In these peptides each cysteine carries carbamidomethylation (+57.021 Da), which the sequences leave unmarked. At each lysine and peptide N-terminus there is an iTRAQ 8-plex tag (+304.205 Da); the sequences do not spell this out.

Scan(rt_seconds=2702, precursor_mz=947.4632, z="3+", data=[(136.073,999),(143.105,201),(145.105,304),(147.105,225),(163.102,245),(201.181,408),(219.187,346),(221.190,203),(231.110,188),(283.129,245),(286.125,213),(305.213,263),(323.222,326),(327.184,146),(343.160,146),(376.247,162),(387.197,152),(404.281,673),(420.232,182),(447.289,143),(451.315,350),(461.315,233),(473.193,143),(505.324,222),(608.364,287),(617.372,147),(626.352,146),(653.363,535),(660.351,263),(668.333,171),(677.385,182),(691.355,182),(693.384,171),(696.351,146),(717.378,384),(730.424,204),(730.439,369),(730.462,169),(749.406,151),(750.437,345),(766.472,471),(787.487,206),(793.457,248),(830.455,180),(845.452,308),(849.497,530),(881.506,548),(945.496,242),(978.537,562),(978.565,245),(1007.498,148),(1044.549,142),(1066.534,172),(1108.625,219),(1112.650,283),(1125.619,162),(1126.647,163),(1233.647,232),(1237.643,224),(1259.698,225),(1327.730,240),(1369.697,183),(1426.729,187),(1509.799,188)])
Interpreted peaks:
- 660.35: y6
- 717.38: y7
- 830.46: y8
- 945.50: y9
- 404.28: b1
- 505.32: b2
- 750.44: b5
- 849.50: b6
- 978.54: b7
- 1125.62: b8
- 1369.70: b10
- 1426.73: b11
- 343.16: internal NID
- 305.21: tag ion
Ranking:
- VTSTGVEFEDGIENIDIGGPAM(ox)IR	99%
Monoisotopic mass: 2839.4216 Da; Precursor error: -19.0 ppm; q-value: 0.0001

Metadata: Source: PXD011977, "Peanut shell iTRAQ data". Source species: Arachis hypogaea. Sample conditions: run type: fraction series; material: shell; extract: high-pH reversed-phase peptide fraction; itraq channels: mixed treatment conditions. Digestion protease: trypsin. Spectra were acquired on TripleTOF 5600.